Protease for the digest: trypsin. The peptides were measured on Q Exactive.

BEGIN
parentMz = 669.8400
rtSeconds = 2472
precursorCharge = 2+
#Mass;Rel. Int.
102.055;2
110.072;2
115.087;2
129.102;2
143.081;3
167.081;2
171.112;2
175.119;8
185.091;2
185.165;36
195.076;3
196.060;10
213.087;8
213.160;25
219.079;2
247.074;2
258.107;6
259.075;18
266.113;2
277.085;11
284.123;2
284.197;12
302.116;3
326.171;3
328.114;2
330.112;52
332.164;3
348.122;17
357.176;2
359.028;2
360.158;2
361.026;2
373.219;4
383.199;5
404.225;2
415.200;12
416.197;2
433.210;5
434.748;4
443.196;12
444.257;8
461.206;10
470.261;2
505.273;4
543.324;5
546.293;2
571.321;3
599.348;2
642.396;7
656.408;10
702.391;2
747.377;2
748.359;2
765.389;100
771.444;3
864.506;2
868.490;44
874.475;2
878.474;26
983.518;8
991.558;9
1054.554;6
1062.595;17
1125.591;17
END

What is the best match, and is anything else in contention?
  EM[Oxidation]ALLPYTASAR	high, 99%

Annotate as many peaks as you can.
[(102.055, "a1"), (175.119, "y1"), (213.087, "b2-CH4SO"), (219.079, "int M[Oxidation]A"), (259.075, "b2-H2O"), (277.085, "b2"), (284.123, "b3-CH4SO"), (330.112, "b3-H2O"), (332.164, "int M[Oxidation]AL"), (348.122, "b3"), (383.199, "y7^2"), (404.225, "y4"), (433.210, "a4"), (443.196, "b4-H2O"), (461.206, "b4"), (505.273, "y5"), (747.377, "y7-H2O"), (748.359, "y7-NH3"), (765.389, "y7"), (878.474, "y8"), (991.558, "y9"), (1062.595, "y10")]

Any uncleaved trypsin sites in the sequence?
The peptide contains none.

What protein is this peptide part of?
Small ribosomal subunit protein bS18B (rpsR2, Q0RAR6), residues 62 to 73.